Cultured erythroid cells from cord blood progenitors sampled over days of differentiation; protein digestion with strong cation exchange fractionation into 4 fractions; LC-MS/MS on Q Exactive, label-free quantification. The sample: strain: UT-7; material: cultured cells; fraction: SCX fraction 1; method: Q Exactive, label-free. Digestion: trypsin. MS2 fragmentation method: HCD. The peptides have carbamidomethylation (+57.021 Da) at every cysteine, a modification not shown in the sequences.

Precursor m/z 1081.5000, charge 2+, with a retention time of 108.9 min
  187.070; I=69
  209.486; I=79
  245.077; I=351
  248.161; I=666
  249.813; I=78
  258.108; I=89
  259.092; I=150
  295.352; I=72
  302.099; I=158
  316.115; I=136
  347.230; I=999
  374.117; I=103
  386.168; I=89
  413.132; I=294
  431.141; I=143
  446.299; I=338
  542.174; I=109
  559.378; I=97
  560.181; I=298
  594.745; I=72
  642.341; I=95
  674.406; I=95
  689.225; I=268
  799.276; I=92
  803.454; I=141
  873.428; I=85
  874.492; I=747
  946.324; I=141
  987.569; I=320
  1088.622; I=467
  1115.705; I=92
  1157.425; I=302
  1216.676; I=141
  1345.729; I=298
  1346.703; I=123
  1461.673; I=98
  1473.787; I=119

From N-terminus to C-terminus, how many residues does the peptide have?
Number of residues: 19.

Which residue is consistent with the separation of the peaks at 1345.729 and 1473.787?
The spacing comes out at 128.058. That corresponds to glutamine (Q), residue mass 128.059.

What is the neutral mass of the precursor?
A neutral mass of 2160.985 Da follows from (m/z − 1.00728) × 2.

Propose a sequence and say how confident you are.
  (carb)-SGEDEQQEQTIAEDLVVTK - good, 90%

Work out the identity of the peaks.
347.230 [y3], 874.492 [y8], 248.161 [y2], 1088.622 [y10], 245.077 [int. ED], 446.299 [y4], 987.569 [y9], 1157.425 [b10-H2O], 1345.729 [y12], 689.225 [b6], 302.099 [int. GED], 431.141 [int. GEDE], 946.324 [b8], 803.454 [y7], 1216.676 [y11], 316.115 [int. AED], 1473.787 [y13], 374.117 [int. EDE], 559.378 [y5], 674.406 [y6], 799.276 [b7-H2O], 386.168 [int. EQQ], 258.108 [int. EQ], 187.070 [int. GE]